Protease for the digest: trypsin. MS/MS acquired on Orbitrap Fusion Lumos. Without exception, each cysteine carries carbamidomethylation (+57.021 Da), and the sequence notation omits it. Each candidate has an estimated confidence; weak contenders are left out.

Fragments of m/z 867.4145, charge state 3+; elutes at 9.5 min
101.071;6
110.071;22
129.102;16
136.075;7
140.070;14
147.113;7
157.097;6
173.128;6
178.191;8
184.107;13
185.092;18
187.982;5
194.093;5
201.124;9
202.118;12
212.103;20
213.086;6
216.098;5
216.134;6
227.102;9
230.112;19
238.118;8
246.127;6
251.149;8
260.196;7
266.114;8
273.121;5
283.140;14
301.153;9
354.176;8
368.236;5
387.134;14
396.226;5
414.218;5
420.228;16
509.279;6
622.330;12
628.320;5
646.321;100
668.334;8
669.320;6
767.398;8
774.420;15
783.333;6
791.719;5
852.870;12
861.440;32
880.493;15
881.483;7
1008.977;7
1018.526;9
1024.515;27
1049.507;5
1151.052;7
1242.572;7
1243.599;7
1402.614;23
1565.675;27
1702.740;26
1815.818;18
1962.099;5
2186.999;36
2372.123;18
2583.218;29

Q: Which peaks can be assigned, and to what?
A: 147.11 = y1 +K; 260.20 = y2 +L; 420.23 = y3 +C; 646.32 = y5 +PE; 774.42 = y6 +K; 861.44 = y7 +S; 1024.52 = y8 +Y; 1242.57 = y10 +SM; 1402.61 = y11 +C; 1565.68 = y12 +Y; 783.33 = y12(2+); 1702.74 = y13 +H; 1815.82 = y14 +L; 2187.00 = y18; 230.11 = b2 +QT; 301.15 = b3 +A; 129.10 = y1-H2O; 628.32 = y5-H2O; 212.10 = b2-H2O; 213.09 = b2-NH3; 283.14 = b3-H2O; 396.23 = b4-H2O; 668.33 = b7-H2O; 669.32 = b7-NH3; 767.40 = b8-H2O; 880.49 = b9-H2O; 881.48 = b9-NH3; 1018.53 = b10-NH3; 509.28 = b10-H2O(2+); 101.07 = a1; 202.12 = a2; 173.13 = internal TV-CO; 201.12 = internal TV; 216.10 = internal NT; 216.13 = internal SK; 227.10 = internal PE; 251.15 = internal LH; 273.12 = internal GNT; 387.13 = internal PEC; 110.07 = Imm-H; 136.08 = Imm-Y

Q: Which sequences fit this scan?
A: QTALGNTVLHYCSMYSKPECLK 99%

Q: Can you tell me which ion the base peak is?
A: mz=646.321; ion=y5; description=the last 5 residues (PECLK), charge 1+